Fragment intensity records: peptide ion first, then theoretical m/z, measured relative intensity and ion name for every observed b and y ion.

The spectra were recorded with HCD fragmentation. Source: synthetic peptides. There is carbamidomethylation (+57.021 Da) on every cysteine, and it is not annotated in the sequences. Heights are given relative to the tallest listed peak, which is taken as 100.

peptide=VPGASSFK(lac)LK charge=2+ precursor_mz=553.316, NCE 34
147.113	65	y1
197.128	19	b2
254.150	5	b3
260.197	11	y2
325.187	5	b4
460.313	11	y3
503.782	100	y9²⁺
607.381	7	y4
694.413	12	y5
781.445	34	y6
846.436	15	b8
852.483	29	y7
909.504	98	y8
959.520	5	b9
1006.557	27	y9

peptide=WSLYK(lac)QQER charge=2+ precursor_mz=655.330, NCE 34
175.119	54	y1
274.119	22	b2
304.162	11	y2
380.701	6	y5²⁺
387.203	6	b3
432.220	17	y3
462.233	13	y6²⁺
518.775	3	y7²⁺
560.279	50	y4
760.395	83	y5
878.441	8	b6
923.458	100	y6
1036.542	73	y7
1123.574	90	y8

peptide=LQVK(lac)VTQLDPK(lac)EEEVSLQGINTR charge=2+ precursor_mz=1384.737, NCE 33
175.119	22	y1
242.150	100	b2
276.167	10	y2
341.218	63	b3
390.210	34	y3
541.334	70	b4
560.315	50	y5
640.403	26	b5
688.374	36	y6
801.458	28	y7
888.490	56	y8
982.593	10	b8
987.558	24	y9
1116.601	16	y10
1245.643	17	y11
1374.686	16	y12
1671.855	78	y14
1786.882	22	y15

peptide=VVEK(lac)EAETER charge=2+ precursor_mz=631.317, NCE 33
175.119	39	y1
199.144	32	b2
304.162	8	y2
328.187	5	b3
405.209	17	y3
467.727	8	y7²⁺
528.303	3	b4
534.252	13	y4
605.289	39	y5
734.332	59	y6
934.448	42	y7
958.473	2	b8
1063.490	100	y8
1162.559	12	y9

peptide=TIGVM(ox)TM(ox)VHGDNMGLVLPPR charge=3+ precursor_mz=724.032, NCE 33
175.119	40	y1
215.139	52	b2
272.160	31	b3
369.224	100	y3
371.229	5	b4
482.309	37	y4
581.377	34	y5
653.340	10	y12²⁺
694.461	7	y6
702.874	4	y13²⁺
751.482	22	y7
776.392	4	y14²⁺
826.916	10	y15²⁺
865.416	16	b8
882.523	5	y8
900.434	14	y16²⁺
901.436	8	b17²⁺
949.962	2	b18²⁺
949.968	2	y17²⁺
978.479	32	y18²⁺
996.566	9	y9
1111.593	5	y10
1168.614	37	y11
1305.673	28	y12
1404.742	10	y13

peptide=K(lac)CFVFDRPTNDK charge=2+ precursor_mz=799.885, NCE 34
147.113	97	y1
262.140	34	y2
574.283	36	y5
730.384	45	y6
992.480	100	y8
1091.548	55	y9
1238.616	37	y10

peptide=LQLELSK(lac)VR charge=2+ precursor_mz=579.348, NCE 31
175.119	13	y1
242.150	76	b2
274.187	7	y2
281.171	1	y4²⁺
337.713	1	y5²⁺
355.234	9	b3
442.758	1	b7²⁺
474.303	6	y3
484.277	4	b4
561.336	27	y4
674.420	35	y5
803.462	45	y6
916.546	100	y7
1044.605	2	y8

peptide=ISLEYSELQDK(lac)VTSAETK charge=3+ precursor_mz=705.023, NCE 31
147.113	45	y1
189.105	2	y3²⁺
201.123	69	b2
248.160	42	y2
314.207	9	b3
318.664	2	y6²⁺
377.203	11	y3
443.250	20	b4
448.240	24	y4
535.272	48	y5
589.799	6	y10²⁺
606.313	23	b5
636.320	100	y6
646.341	8	y11²⁺
689.840	1	b11²⁺
693.345	7	b6
735.388	75	y7
822.388	17	b7
835.910	2	y14²⁺
935.504	27	y8
956.973	1	y16²⁺
983.978	2	b17²⁺
1000.489	3	y17²⁺
1050.531	55	y9
1063.531	9	b9
1178.558	20	b10
1178.590	20	y10
1291.674	6	y11
1378.674	1	b11
1507.749	2	y13
1670.812	3	y14

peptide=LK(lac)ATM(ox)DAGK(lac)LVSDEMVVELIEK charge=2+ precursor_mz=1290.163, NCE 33
147.113	38	y1
276.155	36	y2
314.207	100	b2
385.245	72	b3
389.239	35	y3
486.292	17	b4
502.324	45	y4
631.366	47	y5
730.435	64	y6
960.543	32	y8
1076.529	30	b9
1089.586	28	y9
1189.613	22	b10
1291.645	84	y11
1390.713	73	y12
1503.797	63	y13

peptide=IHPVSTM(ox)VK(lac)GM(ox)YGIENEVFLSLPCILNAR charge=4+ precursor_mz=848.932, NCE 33
175.119	74	y1
246.156	14	y2
251.150	52	b2
360.199	23	y3
473.283	17	y4
569.800	16	b10²⁺
586.367	20	y5
753.360	31	b13²⁺
809.902	27	b14²⁺
874.423	23	b15²⁺
881.455	27	b8
931.445	22	b16²⁺
995.966	100	b17²⁺
1081.571	36	b9
1138.593	19	b10
1285.628	21	b11
1448.691	25	b12
1505.713	18	b13

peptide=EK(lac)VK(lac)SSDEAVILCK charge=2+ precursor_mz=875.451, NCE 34
147.113	27	y1
330.166	100	b2
429.234	49	b3
629.350	5	b4
1118.521	7	b9
1217.590	5	b10